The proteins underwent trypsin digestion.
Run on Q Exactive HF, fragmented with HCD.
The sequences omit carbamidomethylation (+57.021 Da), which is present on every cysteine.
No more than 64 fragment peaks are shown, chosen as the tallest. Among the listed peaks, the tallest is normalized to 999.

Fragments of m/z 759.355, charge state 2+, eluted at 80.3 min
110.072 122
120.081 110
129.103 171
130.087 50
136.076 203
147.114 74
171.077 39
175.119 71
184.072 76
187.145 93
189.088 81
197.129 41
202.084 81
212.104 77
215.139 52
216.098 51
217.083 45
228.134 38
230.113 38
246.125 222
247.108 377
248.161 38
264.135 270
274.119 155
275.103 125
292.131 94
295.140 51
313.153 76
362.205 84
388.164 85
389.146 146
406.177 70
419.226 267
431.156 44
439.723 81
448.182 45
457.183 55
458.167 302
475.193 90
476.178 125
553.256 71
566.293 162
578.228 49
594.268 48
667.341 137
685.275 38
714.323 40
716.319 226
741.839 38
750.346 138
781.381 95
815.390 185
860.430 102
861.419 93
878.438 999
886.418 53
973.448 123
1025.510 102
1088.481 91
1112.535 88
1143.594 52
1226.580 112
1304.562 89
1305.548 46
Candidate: LTSENSAVYFCAR
Estimated probability: 98%
Modifications: only the fixed ones
Formula: C65H100N18O22S
Calculated mass: 1516.6980 Da
Explained intensity: 18%
Bonds covered: 7 of 12
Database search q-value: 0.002
Residues the ladder does not order: L1-T2, S3-S6, C11-A12
Labelled peaks: 120.081 imm F | 136.076 imm Y | 175.119 y1+ | 187.145 a2+ | 197.129 b2-H2O+ | 215.139 b2+ | 553.256 y4+ | 716.319 y5+ | 750.346 prec-H2O++ | 815.390 y6+ | 886.418 y7+ | 1112.535 b10+